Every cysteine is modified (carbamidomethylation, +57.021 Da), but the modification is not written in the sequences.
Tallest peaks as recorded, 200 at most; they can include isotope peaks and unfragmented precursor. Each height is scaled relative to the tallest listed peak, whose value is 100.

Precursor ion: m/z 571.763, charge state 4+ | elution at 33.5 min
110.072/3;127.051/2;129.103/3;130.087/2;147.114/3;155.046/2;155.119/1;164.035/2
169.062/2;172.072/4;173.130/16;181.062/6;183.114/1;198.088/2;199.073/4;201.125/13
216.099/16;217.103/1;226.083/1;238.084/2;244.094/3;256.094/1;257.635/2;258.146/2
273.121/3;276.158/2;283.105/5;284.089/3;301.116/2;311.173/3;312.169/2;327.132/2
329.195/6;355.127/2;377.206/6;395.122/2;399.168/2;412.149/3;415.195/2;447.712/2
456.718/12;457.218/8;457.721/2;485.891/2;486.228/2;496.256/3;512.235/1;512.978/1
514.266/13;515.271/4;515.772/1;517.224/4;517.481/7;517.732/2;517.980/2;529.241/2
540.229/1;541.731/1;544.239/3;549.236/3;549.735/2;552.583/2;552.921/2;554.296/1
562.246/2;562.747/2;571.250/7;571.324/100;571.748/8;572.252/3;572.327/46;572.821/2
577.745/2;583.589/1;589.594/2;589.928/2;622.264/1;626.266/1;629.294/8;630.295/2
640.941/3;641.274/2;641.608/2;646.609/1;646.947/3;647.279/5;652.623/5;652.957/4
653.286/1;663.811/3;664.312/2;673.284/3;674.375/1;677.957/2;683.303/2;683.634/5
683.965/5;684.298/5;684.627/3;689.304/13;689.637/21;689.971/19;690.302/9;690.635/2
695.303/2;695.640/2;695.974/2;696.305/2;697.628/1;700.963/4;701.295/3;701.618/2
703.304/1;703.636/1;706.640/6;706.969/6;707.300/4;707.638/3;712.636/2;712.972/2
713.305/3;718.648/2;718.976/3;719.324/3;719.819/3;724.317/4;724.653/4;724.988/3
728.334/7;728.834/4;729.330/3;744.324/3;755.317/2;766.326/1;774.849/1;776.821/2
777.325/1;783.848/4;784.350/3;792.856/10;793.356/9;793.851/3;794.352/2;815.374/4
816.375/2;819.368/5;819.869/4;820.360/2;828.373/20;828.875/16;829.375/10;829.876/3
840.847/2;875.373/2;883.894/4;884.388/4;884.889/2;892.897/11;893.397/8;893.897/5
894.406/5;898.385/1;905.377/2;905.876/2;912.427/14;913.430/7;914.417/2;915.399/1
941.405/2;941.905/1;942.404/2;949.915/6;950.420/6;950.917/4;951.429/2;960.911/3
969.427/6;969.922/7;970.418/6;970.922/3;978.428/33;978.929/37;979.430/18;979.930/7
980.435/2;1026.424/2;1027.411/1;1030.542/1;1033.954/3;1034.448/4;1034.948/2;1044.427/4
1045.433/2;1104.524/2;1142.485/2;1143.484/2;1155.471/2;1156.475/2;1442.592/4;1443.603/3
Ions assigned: 147.114 [y1 +K], 276.158 [y2 +E], 377.206 [y3 +T], 514.266 [y4 +H], 257.635 [y4^2], 815.374 [y6 +WD], 912.427 [y7 +P], 456.718 [y7^2], 663.811 [y10^2 +REE], 728.334 [y11^2 +E], 485.891 [y11^3], 792.856 [y12^2 +E], 552.583 [y13^3 +A], 892.897 [y14^2 +E], 949.915 [y15^2 +N], 978.428 [y16^2 +G], 652.623 [y16^3], 695.303 [y17^3 +Q], 724.317 [y18^3 +S], 201.125 [b2 +IS], 629.294 [b6], 828.373 [b14^2], 129.103 [y1-H2O], 130.087 [y1-NH3], 258.146 [y2-H2O], 496.256 [y4-H2O], 447.712 [y7-H2O^2], 512.235 [y8-H2O^2], 719.324 [y11-H2O^2], 719.819 [y11-NH3^2], 783.848 [y12-H2O^2], 883.894 [y14-H2O^2], 941.405 [y15-NH3^2], 969.427 [y16-H2O^2], 1033.954 [y17-NH3^2], 183.114 [b2-H2O], 311.173 [b3-H2O], 683.303 [b7-NH3], 819.368 [b14-H2O^2], 173.130 [a2], 172.072 [internal GN], 198.088 [internal SQ-H2O], 216.099 [internal SQ], 226.083 [internal NE-H2O], 244.094 [internal NE], 273.121 [internal SQG], 283.105 [internal GNE-H2O], 301.116 [internal GNE], 399.168 [internal PWD], 415.195 [internal EER], 544.239 [internal EERE], 766.326 [internal PWDHTE], 110.072 [Imm-H], 217.103 [internal SQ+i], 457.218 [y7^2+i], 457.721 [y7^2+2i], 486.228 [y11^3+i], 515.271 [y4+i], 552.921 [y13^3+i], 630.295 [b6+i], 652.957 [y16^3+i], 653.286 [y16^3+2i], 664.312 [y10^2+i], 695.640 [y17^3+i], 695.974 [y17^3+2i], 696.305 [y17^3+3i], 724.653 [y18^3+i], 724.988 [y18^3+2i], 728.834 [y11^2+i], 729.330 [y11^2+2i], 784.350 [y12-H2O^2+i], 793.356 [y12^2+i], 793.851 [y12^2+2i], 794.352 [y12^2+3i], 816.375 [y6+i], 819.869 [b14-H2O^2+i], 828.875 [b14^2+i], 829.375 [b14^2+2i], 829.876 [b14^2+3i], 893.397 [y14^2+i], 893.897 [y14^2+2i], 894.406 [y14^2+3i], 913.430 [y7+i], 941.905 [y15-NH3^2+i], 942.404 [y15-NH3^2+2i], 950.420 [y15^2+i], 950.917 [y15^2+2i], 969.922 [y16-H2O^2+i], 970.418 [y16-H2O^2+2i], 970.922 [y16-H2O^2+3i], 978.929 [y16^2+i], 979.430 [y16^2+2i], 979.930 [y16^2+3i], 1034.448 [y17-NH3^2+i], 1034.948 [y17-NH3^2+2i]
Suggested sequence: ISQGNEAEEREEPWDHTEK (prob. 0.99)
PTMs: none | Calculated monoisotopic mass: 2283.0040 Da | Explained intensity: 53% | Cleavages seen: 16 of 18 | From protein: BRCA1-A complex subunit RAP80 (UIMC1, Q96RL1) | Location: 170-188 | Organism: Homo sapiens | Neutral mass: 2283.023 Da

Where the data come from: In terms of species, the sample is from Homo sapiens. Fragmentation was carried out by HCD.